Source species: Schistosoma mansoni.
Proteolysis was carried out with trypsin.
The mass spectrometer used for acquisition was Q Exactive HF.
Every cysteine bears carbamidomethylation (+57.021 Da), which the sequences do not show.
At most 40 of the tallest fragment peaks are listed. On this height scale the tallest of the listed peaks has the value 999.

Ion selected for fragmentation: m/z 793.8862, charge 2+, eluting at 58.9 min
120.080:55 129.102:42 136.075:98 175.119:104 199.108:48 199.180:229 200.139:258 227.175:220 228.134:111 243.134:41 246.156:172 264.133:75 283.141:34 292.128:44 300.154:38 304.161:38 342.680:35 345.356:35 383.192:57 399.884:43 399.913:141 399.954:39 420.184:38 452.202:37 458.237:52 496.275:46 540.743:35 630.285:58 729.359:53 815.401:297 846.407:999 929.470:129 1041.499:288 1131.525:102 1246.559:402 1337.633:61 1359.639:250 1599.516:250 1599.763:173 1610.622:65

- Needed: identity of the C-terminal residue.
  Arginine [R].

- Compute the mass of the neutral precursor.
  The m/z less the proton mass (1.00728), all multiplied by 2, is 1585.758 Da.

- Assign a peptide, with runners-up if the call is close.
  * NLLDSDTVVYYER | very high

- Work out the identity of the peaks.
  immonium Y	136.075
y1	175.119
a2	200.139
b2	228.134
y2	304.161
y4	630.285
y5	729.359
y7	929.470
y9	1131.525
y10	1246.559
y11	1359.639

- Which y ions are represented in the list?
  y1, y2, y4, y5, y7, y9, y10 and y11.

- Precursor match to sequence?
  A theoretical m/z of 793.8885 puts the error at -2.9 ppm.